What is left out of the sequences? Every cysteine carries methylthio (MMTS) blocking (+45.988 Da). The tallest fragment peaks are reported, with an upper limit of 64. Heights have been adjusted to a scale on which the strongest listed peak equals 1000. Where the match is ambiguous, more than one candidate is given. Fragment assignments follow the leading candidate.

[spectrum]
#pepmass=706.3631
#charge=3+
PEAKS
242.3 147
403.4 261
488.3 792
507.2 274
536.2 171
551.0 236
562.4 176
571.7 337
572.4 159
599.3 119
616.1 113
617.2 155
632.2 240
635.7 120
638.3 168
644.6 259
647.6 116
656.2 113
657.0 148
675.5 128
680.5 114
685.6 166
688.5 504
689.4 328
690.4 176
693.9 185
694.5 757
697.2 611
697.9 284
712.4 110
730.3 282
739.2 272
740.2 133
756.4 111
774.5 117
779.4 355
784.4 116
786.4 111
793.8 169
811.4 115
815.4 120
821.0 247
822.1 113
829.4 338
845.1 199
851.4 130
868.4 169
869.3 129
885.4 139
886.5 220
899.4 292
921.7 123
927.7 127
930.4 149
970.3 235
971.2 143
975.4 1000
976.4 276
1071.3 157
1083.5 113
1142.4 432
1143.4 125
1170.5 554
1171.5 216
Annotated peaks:
* 632.2 = y5
* 779.4 = y6 +F
* 975.4 = y8 +PV
* 694.5 = y12²⁺
* 815.4 = y14²⁺ +EI
* 930.4 = y16²⁺ +TE
* 617.2 = b6
* 730.3 = b7 +I
* 829.4 = b8 +V
* 1071.3 = b10 +NQ
* 536.2 = b10²⁺
* 1142.4 = b11 +A
* 571.7 = b11²⁺
* 793.8 = b15²⁺
* 599.3 = b6-H2O
* 712.4 = b7-H2O
* 811.4 = b8-H2O
* 488.3 = b5 or y8²⁺
* 976.4 = y8 iso1
* 1143.4 = b11 iso1
Likeliest peptide: SAVTEEIVNQAPVFTQPMR
Posterior probability: 0.99
Modifications: none | Elemental formula: C92H149N25O30S | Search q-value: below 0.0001 | Observed mass: 2116.067 Da

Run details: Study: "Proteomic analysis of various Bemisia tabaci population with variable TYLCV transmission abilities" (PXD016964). Species sampled: Bemisia tabaci. Adults ground in liquid nitrogen, TCA-acetone precipitation, urea solubilisation, DTT reduction, MMTS blocking, trypsin digestion, SPE desalting; nanoLC C18 on LTQ Orbitrap Velos, top-10 DDA, triplicate injections with blanks. The digesting enzyme was trypsin. Acquisition instrument: LTQ Orbitrap Velos. The fragment scans are low resolution (about ±0.5 m/z).